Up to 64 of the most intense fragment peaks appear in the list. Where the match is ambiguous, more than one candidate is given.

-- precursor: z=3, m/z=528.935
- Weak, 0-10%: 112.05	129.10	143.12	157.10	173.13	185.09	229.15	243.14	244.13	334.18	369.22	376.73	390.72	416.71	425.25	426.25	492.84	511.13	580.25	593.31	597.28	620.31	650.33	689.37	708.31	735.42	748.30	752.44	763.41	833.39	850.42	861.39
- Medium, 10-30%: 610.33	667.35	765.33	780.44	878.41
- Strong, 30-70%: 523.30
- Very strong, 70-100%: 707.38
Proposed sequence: KNS(+79.97)LGQGIPSPGPPR, firm
Modifications: phosphorylation on S3; Theoretical neutral mass: 1583.7821 Da; Intensity explained: 89%; Backbone bonds with an ion: 9 of 14; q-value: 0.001
Peak assignments:
707.38  y7
523.30  y5
765.33  b7
667.35  b7-H3PO4
780.44  b8-H3PO4
878.41  b8
610.33  y6
185.09  int(PS)
850.42  a8
689.37  y7-H2O
708.31  b6
157.10  int(PS-CO)
748.30  b7-NH3
334.18  b7-H3PO4++
426.25  y4
369.22  y3
243.14  b2
425.25  b4-H3PO4
580.25  b5
861.39  b8-NH3
593.31  y6-NH3
390.72  b8-H3PO4++

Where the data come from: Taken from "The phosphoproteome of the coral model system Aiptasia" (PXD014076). Species sampled: Exaiptasia diaphana. Experimental condition: material: whole anemones; extract: TiO2 phosphopeptide enrichment after high pH fractionation. Digestion enzyme: trypsin. Charge deconvolution was applied to those fragments whose charge was readable.